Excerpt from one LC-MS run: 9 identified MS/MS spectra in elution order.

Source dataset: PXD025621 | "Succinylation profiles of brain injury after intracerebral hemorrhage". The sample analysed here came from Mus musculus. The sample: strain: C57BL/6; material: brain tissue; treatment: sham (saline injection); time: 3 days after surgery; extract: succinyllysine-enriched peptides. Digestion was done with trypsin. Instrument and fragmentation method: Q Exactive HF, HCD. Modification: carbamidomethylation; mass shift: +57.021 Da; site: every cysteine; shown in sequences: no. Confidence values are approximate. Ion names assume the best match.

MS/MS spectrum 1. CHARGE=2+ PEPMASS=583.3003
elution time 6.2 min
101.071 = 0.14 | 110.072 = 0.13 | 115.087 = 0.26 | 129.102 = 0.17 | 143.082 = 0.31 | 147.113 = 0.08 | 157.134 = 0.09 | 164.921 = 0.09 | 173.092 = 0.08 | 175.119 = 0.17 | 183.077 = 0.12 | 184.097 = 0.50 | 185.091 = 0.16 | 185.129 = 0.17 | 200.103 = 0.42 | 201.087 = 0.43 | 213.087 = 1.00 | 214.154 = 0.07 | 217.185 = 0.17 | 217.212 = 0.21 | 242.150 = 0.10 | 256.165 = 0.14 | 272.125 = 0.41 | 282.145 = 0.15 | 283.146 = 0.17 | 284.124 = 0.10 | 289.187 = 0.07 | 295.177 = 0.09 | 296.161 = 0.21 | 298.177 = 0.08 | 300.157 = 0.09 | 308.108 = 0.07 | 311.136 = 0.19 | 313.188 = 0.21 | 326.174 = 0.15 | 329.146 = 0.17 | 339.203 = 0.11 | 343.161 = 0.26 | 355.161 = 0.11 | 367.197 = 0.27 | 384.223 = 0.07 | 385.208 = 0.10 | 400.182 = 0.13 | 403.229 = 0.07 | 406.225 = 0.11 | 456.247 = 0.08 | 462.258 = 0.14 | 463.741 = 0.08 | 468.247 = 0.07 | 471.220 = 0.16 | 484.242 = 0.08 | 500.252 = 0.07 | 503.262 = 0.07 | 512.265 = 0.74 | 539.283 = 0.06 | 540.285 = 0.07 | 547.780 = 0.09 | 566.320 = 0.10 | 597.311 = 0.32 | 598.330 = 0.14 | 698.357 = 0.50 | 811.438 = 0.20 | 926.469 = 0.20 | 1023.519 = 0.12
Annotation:
175.119,y1 +R
403.229,y2 +K[Succinyl]
540.285,y3 +H
597.311,y4 +G
698.357,y5 +T
811.438,y6 +I
406.225,y6++
926.469,y7 +D
463.741,y7++
1023.519,y8 +P
512.265,y8++
547.780,y9++ +A
143.082,b2 +AA
355.161,b4 +PD
468.247,b5 +I
503.262,y8-H2O++
115.087,a2
284.124,internal APD
326.174,internal PDI
484.242,internal PDITG
110.072,immonium H
Rank 1: AAPDITGHK[Succinyl]R
Match probability: 0.99
Could also be: none
Modified residues: succinylation on K9; Explained intensity: 34%; Bond coverage: 9 of 9; Order not fixed by the main ion series: none

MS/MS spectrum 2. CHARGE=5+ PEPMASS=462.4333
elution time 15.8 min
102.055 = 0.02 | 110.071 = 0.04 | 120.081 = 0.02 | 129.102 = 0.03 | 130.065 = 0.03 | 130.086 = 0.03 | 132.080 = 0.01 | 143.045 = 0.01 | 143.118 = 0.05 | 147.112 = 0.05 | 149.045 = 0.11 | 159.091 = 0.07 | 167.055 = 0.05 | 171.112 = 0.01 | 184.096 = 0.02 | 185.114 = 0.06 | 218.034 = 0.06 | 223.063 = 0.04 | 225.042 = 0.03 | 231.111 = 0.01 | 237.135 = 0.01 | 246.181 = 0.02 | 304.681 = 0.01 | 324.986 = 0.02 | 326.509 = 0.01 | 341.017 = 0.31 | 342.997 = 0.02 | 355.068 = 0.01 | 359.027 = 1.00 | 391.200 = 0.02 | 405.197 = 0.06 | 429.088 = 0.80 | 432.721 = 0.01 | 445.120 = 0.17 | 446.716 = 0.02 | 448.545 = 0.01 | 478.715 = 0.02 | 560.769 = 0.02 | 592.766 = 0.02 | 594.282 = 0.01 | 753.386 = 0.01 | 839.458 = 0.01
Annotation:
147.112,y1 +K
246.181,y2 +V
839.458,y6
405.197,b6++
478.715,b7++ +M[Oxidation]
592.766,b9++ +ID
129.102,y1-H2O
130.086,y1-NH3
102.055,immonium E
110.071,immonium H
159.091,immonium W
Rank 1: RKEEEHM[Oxidation]IDWVEK[Succinyl]HVVK
Match probability: 0.90
Could also be: none
Modified residues: oxidation on M7 and succinylation on K13; Explained intensity: 11%; Bond coverage: 6 of 16; Order not fixed by the main ion series: R1-H6, I8-D9, W10-V11, E12-V15

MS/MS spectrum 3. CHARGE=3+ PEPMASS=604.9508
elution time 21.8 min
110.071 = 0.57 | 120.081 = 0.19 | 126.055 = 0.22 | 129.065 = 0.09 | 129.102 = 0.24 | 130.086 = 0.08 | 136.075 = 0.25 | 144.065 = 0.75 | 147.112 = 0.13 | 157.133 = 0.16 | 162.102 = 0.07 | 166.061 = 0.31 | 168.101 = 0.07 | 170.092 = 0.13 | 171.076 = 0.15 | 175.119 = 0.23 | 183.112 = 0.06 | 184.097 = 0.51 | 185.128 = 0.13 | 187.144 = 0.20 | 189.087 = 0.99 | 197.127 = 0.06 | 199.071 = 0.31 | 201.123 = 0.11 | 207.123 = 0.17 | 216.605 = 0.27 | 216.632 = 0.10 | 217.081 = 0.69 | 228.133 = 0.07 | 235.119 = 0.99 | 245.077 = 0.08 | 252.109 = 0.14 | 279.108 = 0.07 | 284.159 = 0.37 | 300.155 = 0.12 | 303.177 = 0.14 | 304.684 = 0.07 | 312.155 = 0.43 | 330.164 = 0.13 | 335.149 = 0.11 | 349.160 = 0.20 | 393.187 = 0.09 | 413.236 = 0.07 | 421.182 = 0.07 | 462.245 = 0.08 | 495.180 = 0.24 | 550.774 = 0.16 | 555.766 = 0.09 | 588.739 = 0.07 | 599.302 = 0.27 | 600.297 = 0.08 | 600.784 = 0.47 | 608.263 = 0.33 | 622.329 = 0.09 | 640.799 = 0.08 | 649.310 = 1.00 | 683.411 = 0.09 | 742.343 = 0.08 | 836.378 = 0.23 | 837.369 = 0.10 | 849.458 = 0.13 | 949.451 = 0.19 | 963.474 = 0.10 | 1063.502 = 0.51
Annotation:
175.119,y1 +R
335.149,y2 +C
495.180,y3 +C
608.263,y4 +I
836.378,y5 +K[Succinyl]
949.451,y6 +L
1063.502,y7 +N
600.784,y8++ +H
649.310,y9++ +P
742.343,y11++ +AD
217.081,b2 +DT
330.164,b3 +I
640.799,y9-NH3++
199.071,b2-H2O
312.155,b3-H2O
189.087,a2
157.133,internal IA-CO
185.128,internal IA
207.123,internal PH-CO
228.133,internal NL
235.119,internal PH
252.109,internal HN
300.155,internal IAD
349.160,internal PHN
421.182,internal ADPH
462.245,internal PHNL
110.071,immonium H
Rank 1: DTIADPHNLK[Succinyl]ICCR
Match probability: 0.99
Could also be: none
Modified residues: succinylation on K10; Explained intensity: 59%; Bond coverage: 11 of 13; Order not fixed by the main ion series: D1-T2, A4-D5

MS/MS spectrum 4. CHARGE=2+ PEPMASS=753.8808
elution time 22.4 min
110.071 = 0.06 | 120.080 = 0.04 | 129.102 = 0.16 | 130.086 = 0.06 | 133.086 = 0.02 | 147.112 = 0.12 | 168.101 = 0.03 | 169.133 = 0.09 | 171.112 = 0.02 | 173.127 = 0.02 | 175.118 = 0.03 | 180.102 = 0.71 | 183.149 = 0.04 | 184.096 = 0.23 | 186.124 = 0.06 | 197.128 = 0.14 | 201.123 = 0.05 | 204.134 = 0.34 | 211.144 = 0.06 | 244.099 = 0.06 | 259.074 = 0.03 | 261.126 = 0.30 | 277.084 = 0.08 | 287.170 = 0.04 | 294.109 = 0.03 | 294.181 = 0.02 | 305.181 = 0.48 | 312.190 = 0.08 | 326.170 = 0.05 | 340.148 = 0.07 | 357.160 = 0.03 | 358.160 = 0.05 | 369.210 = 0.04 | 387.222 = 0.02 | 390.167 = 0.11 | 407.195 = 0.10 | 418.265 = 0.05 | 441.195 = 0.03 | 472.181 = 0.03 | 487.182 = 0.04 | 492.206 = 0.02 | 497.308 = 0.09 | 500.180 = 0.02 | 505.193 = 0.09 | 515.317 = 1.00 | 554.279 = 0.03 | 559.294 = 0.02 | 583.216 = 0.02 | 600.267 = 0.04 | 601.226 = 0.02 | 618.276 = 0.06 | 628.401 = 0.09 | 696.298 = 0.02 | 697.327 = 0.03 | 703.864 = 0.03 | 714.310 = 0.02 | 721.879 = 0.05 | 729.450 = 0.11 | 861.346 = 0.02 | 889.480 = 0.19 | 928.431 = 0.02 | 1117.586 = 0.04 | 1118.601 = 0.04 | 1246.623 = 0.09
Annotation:
147.112,y1 +K
204.134,y2 +G
305.181,y3 +T
418.265,y4 +L
515.317,y5 +P
628.401,y6 +L
729.450,y7 +T
889.480,y8 +C
1117.586,y9 +K[Succinyl]
559.294,y9++
1246.623,y10 +E
261.126,b2 +IM[Oxidation]
390.167,b3 +E
618.276,b4 +K[Succinyl]
129.102,y1-H2O
130.086,y1-NH3
186.124,y2-H2O
287.170,y3-H2O
497.308,y5-H2O
197.128,b2-CH4SO
326.170,b3-CH4SO
554.279,b4-CH4SO
600.267,b4-H2O
714.310,b5-CH4SO
861.346,b6-H2O
721.879,precursor-CH4SO++
183.149,internal LP-CO
211.144,internal LP
259.074,internal M[Oxidation]E-H2O
277.084,internal M[Oxidation]E
294.181,internal TLP-H2O
312.190,internal TLP
340.148,internal EK[Succinyl]-H2O
358.160,internal EK[Succinyl]
369.210,internal PLTG
487.182,internal M[Oxidation]EK[Succinyl]-H2O
505.193,internal M[Oxidation]EK[Succinyl]
Rank 1: IM[Oxidation]EK[Succinyl]CTLPLTGK
Match probability: 0.99
Could also be: none
Modified residues: oxidation on M2 and succinylation on K4; Explained intensity: 70%; Bond coverage: 10 of 11; Order not fixed by the main ion series: I1-M2

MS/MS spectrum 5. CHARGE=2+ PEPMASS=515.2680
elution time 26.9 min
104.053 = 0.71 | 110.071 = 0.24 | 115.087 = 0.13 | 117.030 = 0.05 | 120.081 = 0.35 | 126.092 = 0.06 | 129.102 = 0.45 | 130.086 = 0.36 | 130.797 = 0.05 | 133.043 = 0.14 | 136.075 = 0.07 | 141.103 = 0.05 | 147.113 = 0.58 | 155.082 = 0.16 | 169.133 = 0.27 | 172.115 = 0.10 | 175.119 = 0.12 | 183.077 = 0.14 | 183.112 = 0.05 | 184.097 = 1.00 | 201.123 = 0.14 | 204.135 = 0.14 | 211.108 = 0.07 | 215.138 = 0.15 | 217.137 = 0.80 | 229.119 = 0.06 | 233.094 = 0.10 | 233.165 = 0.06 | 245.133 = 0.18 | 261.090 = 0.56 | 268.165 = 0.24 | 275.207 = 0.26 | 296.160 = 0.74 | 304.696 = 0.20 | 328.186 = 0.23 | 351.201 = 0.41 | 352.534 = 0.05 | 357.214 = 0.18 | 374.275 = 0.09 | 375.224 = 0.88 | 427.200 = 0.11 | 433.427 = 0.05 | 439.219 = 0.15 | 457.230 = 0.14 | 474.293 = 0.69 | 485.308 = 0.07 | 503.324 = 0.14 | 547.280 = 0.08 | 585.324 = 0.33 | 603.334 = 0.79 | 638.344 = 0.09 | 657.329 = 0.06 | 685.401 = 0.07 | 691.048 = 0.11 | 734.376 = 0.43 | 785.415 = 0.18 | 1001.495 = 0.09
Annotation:
147.113,y1 +K
375.224,y2 +K[Succinyl]
474.293,y3 +V
603.334,y4 +E
734.376,y5 +M
183.077,b2 +[Gln->pyro-Glu]-QA
296.160,b3 +L
427.200,b4 +M
129.102,y1-H2O
130.086,y1-NH3
357.214,y2-H2O
585.324,y4-H2O
155.082,a2
268.165,a3
201.123,internal EV-CO
211.108,internal EV-H2O
217.137,internal LM-CO
229.119,internal EV
233.094,internal ME-CO
245.133,internal LM
261.090,internal ME
328.186,internal VK[Succinyl]
439.219,internal EVK[Succinyl]-H2O
457.230,internal EVK[Succinyl]
104.053,immonium M
Rank 1: [Gln->pyro-Glu]-QALMEVK[Succinyl]K
Match probability: 0.99
Could also be: none
Modified residues: cyclisation to pyroglutamate on the N-terminus and succinylation on K7; Explained intensity: 65%; Bond coverage: 6 of 7; Order not fixed by the main ion series: Q1-A2

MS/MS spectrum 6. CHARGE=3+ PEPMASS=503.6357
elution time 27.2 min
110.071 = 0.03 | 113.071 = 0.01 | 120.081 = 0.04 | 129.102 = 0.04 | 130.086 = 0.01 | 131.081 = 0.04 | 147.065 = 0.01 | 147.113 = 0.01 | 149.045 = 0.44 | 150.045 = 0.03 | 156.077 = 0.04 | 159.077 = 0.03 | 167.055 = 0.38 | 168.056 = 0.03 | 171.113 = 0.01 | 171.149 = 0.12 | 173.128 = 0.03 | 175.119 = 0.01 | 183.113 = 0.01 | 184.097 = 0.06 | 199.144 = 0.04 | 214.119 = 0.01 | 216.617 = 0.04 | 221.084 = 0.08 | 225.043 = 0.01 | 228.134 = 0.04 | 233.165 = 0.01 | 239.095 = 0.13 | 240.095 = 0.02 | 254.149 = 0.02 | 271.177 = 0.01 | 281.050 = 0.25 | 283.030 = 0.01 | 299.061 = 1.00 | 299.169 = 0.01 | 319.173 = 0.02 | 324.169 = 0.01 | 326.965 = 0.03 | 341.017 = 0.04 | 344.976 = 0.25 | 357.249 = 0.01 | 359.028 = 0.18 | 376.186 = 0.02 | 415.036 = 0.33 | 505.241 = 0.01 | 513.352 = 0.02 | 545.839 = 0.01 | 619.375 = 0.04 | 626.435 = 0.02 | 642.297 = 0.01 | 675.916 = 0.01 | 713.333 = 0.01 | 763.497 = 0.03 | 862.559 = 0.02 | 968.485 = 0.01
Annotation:
147.113,y1 +K
357.249,y3 +PL
513.352,y4 +R
626.435,y5 +L
763.497,y6 +H
862.559,y7 +V
545.839,y8++ +K[Succinyl]
619.375,y9++ +F
675.916,y10++ +I
159.077,b2 +AS
129.102,y1-H2O
130.086,y1-NH3
254.149,b3-H2O
131.081,a2
110.071,immonium H
120.081,immonium F
Rank 1: ASIFK[Succinyl]VHLRPLK
Match probability: 0.90
Could also be: none
Modified residues: succinylation on K5; Explained intensity: 10%; Bond coverage: 9 of 11; Order not fixed by the main ion series: A1-S2, P10-L11

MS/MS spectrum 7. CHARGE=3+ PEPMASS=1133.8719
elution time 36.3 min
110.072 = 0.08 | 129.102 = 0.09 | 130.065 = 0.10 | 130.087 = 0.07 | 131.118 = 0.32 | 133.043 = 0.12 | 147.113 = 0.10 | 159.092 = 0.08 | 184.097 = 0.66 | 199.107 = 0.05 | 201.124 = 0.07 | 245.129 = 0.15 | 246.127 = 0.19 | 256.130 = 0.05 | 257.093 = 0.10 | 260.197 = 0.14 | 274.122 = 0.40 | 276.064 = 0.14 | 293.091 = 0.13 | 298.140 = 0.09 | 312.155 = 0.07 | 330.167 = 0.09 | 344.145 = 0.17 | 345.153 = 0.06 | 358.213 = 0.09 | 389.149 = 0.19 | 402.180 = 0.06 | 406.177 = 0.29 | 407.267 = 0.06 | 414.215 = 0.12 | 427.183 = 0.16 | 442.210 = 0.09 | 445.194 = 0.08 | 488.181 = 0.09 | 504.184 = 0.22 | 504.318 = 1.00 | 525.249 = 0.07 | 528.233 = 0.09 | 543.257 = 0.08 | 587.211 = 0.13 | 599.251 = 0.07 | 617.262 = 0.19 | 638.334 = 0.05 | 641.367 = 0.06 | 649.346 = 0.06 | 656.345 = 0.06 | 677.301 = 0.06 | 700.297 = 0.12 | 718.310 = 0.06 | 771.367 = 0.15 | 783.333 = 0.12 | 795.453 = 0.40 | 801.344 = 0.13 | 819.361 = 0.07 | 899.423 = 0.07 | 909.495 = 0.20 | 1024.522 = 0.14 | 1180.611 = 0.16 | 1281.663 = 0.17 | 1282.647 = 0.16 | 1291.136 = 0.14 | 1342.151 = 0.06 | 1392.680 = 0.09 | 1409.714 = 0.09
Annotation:
147.113,y1 +K
260.197,y2 +I
407.267,y3 +F
504.318,y4 +P
795.453,y7 +PGH
909.495,y8 +N
1024.522,y9 +D
1180.611,y11 +GV
1281.663,y12 +T
1409.714,y13 +Q
1291.136,y23++
274.122,b2 +LC
389.149,b3 +D
617.262,b4 +K[Succinyl]
718.310,b5 +T
819.361,b6 +T
129.102,y1-H2O
130.087,y1-NH3
1392.680,y13-NH3
599.251,b4-H2O
700.297,b5-H2O
801.344,b6-H2O
246.127,a2
199.107,internal TP
245.129,internal PF
256.130,internal PTG
276.064,internal CD
312.155,internal K[Succinyl]T-H2O
330.167,internal K[Succinyl]T
344.145,internal DK[Succinyl]
358.213,internal PFI
402.180,internal QCI
427.183,internal DK[Succinyl]T-H2O
442.210,internal PTGW
445.194,internal DK[Succinyl]T
543.257,internal PTGWT
649.346,internal PGHPFI
656.345,internal PTGWTL
110.072,immonium H
133.043,immonium C(cam)
159.092,immonium W
Rank 1: LCDK[Succinyl]TTPTGWTLDQCIQTGVDNPGHPFIK
Match probability: 0.99
Could also be: none
Modified residues: succinylation on K4; Explained intensity: 64%; Bond coverage: 15 of 28; Order not fixed by the main ion series: L1-C2, P7-I16, G19-V20, P23-H25

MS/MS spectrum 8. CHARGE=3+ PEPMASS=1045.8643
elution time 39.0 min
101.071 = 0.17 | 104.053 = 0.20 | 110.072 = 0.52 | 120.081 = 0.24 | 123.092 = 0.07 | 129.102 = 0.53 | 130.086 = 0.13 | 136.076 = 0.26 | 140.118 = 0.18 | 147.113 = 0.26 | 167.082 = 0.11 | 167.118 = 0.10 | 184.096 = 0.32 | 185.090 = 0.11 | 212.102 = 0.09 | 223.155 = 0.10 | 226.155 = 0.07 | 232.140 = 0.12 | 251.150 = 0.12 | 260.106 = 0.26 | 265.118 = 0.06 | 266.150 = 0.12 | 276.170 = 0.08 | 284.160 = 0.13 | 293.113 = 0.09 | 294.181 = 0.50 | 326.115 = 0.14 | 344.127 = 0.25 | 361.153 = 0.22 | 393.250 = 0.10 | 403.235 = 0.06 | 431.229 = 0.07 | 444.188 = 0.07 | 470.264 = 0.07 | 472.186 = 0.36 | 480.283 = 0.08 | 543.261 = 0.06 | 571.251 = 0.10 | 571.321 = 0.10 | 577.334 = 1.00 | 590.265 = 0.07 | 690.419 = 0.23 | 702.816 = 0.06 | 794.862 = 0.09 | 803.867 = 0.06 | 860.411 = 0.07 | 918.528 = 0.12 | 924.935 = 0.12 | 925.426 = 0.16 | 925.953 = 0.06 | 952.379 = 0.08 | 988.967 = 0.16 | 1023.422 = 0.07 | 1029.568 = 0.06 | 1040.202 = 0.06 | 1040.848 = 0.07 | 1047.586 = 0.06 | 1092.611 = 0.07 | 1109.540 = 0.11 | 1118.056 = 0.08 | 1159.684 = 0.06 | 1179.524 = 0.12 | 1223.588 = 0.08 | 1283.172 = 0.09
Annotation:
147.113,y1 +K
294.181,y2 +F
393.250,y3 +V
480.283,y4 +S
577.334,y5 +P
690.419,y6 +L
918.528,y7 +K[Succinyl]
1159.684,y9 +LQ
1092.611,y18++
1283.172,y21++ +DEH
344.127,b3 +[Gln->pyro-Glu]-QTM
472.186,b4 +Q
571.251,b5 +V
952.379,b8 +DEH
1023.422,b9 +A
1179.524,b10 +R
590.265,b10++
702.816,b12++ +PQ
803.867,b14++ +TT
860.411,b15++ +L
924.935,b16++ +E
988.967,b17++ +Q
1109.540,b19++ +LQ
1223.588,b20++ +K[Succinyl]
129.102,y1-H2O
130.086,y1-NH3
276.170,y2-H2O
1029.568,y8-NH3
326.115,b3-H2O
794.862,b14-H2O++
185.090,a2
444.188,a4
543.261,a5
1040.202,precursor-NH3+++
260.106,internal MQ
266.150,internal PSV-H2O
284.160,internal PSV
361.153,internal TMQ
431.229,internal PSVF
470.264,internal LQK[Succinyl]
101.071,immonium Q
104.053,immonium M
110.072,immonium H
120.081,immonium F
Rank 1: [Gln->pyro-Glu]-QTMQVDEHARPQTTLEQLQK[Succinyl]LPSVFK
Match probability: 0.99
Could also be: none
Modified residues: cyclisation to pyroglutamate on the N-terminus and succinylation on K20; Explained intensity: 77%; Bond coverage: 18 of 25; Order not fixed by the main ion series: Q1-M3, D6-H8, P11-Q12, L18-Q19

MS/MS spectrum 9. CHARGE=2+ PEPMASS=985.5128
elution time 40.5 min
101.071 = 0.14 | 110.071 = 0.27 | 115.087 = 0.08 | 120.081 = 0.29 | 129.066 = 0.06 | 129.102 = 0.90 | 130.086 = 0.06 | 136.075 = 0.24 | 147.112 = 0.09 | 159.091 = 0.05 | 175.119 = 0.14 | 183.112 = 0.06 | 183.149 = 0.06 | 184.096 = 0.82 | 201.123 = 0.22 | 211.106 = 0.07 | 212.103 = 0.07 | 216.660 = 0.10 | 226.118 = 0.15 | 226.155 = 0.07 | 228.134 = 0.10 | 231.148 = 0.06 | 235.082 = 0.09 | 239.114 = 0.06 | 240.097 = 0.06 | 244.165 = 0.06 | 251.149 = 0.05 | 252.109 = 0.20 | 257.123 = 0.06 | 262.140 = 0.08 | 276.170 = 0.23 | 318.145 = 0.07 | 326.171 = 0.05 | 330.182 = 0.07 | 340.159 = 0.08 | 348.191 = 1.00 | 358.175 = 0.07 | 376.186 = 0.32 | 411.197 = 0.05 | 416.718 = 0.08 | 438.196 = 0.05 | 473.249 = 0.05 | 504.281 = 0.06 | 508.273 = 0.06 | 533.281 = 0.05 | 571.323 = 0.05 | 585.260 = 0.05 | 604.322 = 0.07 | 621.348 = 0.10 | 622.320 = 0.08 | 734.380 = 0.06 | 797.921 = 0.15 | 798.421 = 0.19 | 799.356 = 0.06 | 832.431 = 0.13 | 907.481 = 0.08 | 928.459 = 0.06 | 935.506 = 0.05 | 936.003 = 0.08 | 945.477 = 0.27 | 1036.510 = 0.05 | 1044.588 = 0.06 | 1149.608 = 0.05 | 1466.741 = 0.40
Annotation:
175.119,y1 +R
508.273,y3 +WF
622.320,y4 +N
907.481,y7 +ATL
1036.510,y8 +E
1149.608,y9 +L
1466.741,y12 +PGY
797.921,y13++ +K
376.186,b2 +K[Succinyl]F
504.281,b3 +K
358.175,b2-H2O
201.123,a1
348.191,a2
318.145,internal PGY
120.081,immonium F
136.075,immonium Y
159.091,immonium W
798.421,y13++ iso1
Rank 1: K[Succinyl]FKPGYLEATLNWFR
Match probability: 0.98
Could also be: none
Modified residues: succinylation on K1; Explained intensity: 39%; Bond coverage: 8 of 14; Order not fixed by the main ion series: K1-F2, P4-Y6, A9-L11, W13-F14